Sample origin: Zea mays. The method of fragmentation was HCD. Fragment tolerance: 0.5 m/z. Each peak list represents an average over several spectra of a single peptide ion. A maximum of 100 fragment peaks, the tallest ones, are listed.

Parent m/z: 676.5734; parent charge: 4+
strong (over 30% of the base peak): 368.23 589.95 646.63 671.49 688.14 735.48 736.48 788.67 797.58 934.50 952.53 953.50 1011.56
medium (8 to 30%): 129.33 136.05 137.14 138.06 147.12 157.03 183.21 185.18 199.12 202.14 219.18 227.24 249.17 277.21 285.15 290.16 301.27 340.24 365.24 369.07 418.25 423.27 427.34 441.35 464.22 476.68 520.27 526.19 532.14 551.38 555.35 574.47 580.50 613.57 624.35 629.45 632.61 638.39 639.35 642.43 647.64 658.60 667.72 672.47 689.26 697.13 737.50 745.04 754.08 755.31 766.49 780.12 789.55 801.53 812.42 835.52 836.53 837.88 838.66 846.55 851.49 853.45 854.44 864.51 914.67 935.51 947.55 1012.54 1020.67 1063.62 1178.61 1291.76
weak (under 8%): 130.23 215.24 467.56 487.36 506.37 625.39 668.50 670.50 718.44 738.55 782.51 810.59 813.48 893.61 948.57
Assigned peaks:
147.12	y1+ +K
365.24	y3+ +M(ox)A
183.21	y3++
464.22	y4+ +V
551.38	y5+ +S
638.39	y6+ +S
735.48	y7+ +P
368.23	y7++
864.51	y8+ +E
1011.56	y9+ +F
506.37	y9++
629.45	b5+
766.49	b6+ +H
853.45	b7+ +S
427.34	b7++
952.53	b8+ +V
1178.61	b10+ +PE
589.95	b10++
1291.76	b11+ +I
646.63	b11++
697.13	b12++ +T
754.08	b13++ +N
797.58	b14++ +S
934.50	b8-H2O+
688.14	b12-H2O++
745.04	b13-H2O++
788.67	b14-H2O++
136.05	imm(Y)
639.35	y6+ M+1
736.48	y7+ M+1
854.44	b7+ M+1
953.50	b8+ M+1
1012.54	y9+ M+1
Interpretation: AYHEQHSVPEITNSVFEPSSVM(ox)AK, probability 99%
Mods: oxidation on M22
Chemical formula: C118H179N31O40S
Monoisotopic mass: 2702.2646 Da
Bond coverage: 17 of 23